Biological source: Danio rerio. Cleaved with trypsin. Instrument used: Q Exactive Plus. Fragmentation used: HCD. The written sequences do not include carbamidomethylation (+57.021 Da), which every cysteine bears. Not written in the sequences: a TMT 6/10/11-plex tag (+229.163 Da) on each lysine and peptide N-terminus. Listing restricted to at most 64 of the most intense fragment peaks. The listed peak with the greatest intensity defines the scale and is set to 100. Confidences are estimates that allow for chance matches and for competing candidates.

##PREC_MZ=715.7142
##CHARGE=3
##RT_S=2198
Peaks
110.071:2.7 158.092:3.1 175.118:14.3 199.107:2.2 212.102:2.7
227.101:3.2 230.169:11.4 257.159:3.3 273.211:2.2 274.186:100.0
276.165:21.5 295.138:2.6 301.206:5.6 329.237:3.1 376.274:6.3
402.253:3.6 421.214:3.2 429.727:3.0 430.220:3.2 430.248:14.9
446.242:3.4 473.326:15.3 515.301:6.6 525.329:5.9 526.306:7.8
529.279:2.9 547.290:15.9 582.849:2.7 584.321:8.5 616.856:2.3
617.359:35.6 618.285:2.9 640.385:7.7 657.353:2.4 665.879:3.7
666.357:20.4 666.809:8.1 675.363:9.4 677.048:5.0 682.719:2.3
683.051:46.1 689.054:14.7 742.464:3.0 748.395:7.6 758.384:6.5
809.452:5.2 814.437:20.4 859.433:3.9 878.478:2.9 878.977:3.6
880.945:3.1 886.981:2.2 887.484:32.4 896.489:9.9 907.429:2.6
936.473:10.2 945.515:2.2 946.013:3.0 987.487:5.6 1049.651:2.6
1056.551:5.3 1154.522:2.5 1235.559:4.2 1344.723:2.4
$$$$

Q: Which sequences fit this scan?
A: AEPLPTGRLS[Phospho]PQISDVR - near certain, 99%

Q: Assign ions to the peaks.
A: {"175.118": "y1", "274.186": "y2", "814.437": "y7", "301.206": "b1", "430.248": "b2", "640.385": "b4", "526.306": "b8^2", "582.849": "b9^2", "936.473": "b15^2", "158.092": "y1-NH3", "257.159": "y2-NH3", "809.452": "y15-H3PO4^2", "617.359": "b10-H3PO4^2", "665.879": "b11-H3PO4^2", "887.484": "b15-H3PO4^2", "273.211": "a1", "402.253": "a2", "683.051": "precursor-H3PO4^3", "199.107": "internal-PT", "227.101": "internal-EP", "230.169": "intact tag"}

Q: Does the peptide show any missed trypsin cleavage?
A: Uncut after R8; total 1.